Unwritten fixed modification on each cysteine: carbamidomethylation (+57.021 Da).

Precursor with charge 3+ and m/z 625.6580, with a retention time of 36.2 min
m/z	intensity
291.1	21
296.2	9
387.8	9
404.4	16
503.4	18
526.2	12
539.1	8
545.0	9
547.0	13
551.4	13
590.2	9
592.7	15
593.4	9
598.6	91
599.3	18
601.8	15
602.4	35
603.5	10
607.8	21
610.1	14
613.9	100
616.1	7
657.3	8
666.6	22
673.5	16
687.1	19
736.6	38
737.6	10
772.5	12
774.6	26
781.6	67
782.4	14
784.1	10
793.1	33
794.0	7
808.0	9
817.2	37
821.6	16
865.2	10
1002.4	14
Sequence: ELAN(+0.98)DLDTEVTAVVLGSK
Certainty: good, 95%
Mods: deamidation on N4
Formula: C80H135N19O32
Bond coverage: 12 of 17
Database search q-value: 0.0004
From protein: Electron transfer flavoprotein subunit alpha (B2M23_01170, A0A0U3GD27)
Position in protein: 33-50
Order not fixed by the main ion series: E1-L2, N4-D5, D7-E9, S17-K18
Peaks accounted for:
781.6 → y15++
736.6 → b14++
817.2 → y16++
602.4 → y6+
793.1 → b15++
774.6 → y8+
666.6 → y13++
291.1 → y3+
687.1 → b13++
503.4 → y5+
821.6 → b16++
673.5 → y7+
404.4 → y4+
601.8 → b11++
1002.4 → b9+
610.1 → y12++
551.4 → b10++
526.2 → b5-H2O+
772.5 → b7+ or y15-H2O++
784.1 → b15-H2O++
865.2 → b17++ or y17-NH3++
603.5 → y6+ iso1
387.8 → y8++
296.2 → b3-H2O+
657.3 → b6+

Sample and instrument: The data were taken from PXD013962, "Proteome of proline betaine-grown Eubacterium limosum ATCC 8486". Species of origin: Eubacterium limosum. Sample details: strain: ATCC 8486; material: cells; medium: defined medium with 50 mM proline betaine; treatment: growth substrate proline betaine. Cleaved with trypsin. Source instrument: Orbitrap Fusion. The fragment scans are low resolution (about ±0.5 m/z).